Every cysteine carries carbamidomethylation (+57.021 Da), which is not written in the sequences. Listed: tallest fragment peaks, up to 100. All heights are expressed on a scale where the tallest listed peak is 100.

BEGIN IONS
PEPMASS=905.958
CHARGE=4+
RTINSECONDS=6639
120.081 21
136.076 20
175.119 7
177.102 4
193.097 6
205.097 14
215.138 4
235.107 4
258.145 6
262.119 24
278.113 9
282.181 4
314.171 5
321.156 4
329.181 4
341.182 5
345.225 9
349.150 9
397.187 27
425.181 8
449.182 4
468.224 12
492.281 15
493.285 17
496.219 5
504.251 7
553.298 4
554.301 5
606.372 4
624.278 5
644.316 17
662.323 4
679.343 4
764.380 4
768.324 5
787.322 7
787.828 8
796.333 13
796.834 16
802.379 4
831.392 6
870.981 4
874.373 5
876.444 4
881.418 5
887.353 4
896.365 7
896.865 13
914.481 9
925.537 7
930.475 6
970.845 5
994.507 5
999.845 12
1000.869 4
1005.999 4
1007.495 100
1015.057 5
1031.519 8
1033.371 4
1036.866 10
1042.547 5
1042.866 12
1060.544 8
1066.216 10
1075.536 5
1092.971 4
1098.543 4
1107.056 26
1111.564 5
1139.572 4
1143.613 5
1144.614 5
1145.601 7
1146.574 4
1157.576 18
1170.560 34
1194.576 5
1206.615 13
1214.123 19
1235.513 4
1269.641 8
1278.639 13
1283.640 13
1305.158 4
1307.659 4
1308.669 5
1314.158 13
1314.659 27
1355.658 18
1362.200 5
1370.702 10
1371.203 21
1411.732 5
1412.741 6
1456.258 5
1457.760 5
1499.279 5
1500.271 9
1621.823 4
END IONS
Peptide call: FGGYAQSGLLAEITPDKAFQDKLYPFTW[Oxidation]DAVR
Probability correct: 0.70
Peak labels: 175.119 = y1, 345.225 = y3, 662.323 = y5, 1007.495 = y8, 504.251 = y8^2+, 1170.560 = y9, 1283.640 = y10, 1411.732 = y11, 1107.056 = y18^2+, 1157.576 = y19^2+, 1214.123 = y20^2+, 1278.639 = y21^2+, 1314.158 = y22^2+, 876.444 = y22^3+, 1370.702 = y23^2+, 970.845 = y25^3+, 1499.279 = y26^2+, 999.845 = y26^3+, 1042.547 = y27^3+, 1066.216 = y28^3+, 1139.572 = y30^3+, 205.097 = b2, 262.119 = b3, 425.181 = b4, 496.219 = b5, 624.278 = b6, 768.324 = b8, 881.418 = b9, 994.507 = b10, 1194.576 = b12, 1307.659 = b13, 644.316 = y5-18, 1098.543 = y18-17^2+, 1269.641 = y21-18^2+, 1305.158 = y22-18^2+, 1362.200 = y23-17^2+, 177.102 = a2, 397.187 = a4, 468.224 = a5, 215.138 = int IT, 235.107 = int YA, 258.145 = int SGL, 278.113 = int GGY, 314.171 = int LAE, 341.182 = int PDK, 349.150 = int GGYA, 120.081 = imm F, 136.076 = imm Y, 1308.669 = b13 M+1, 1314.659 = y22^2+ M+1, 1371.203 = y23^2+ M+1, 1412.741 = y11 M+1

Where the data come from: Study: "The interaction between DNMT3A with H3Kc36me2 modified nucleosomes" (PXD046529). Origin (species): Homo sapiens. Recorded for this sample: material: recombinant DNMT3A1 (1-427) in complex with H3Kc36me2 nucleosomes; treatment: EDC/sulfo-NHS cross-linking; extract: gel bands above DNMT3A1 1-427, tryptic digest. The proteins had been digested by trypsin. The experiment used Orbitrap Fusion Lumos as its mass spectrometer.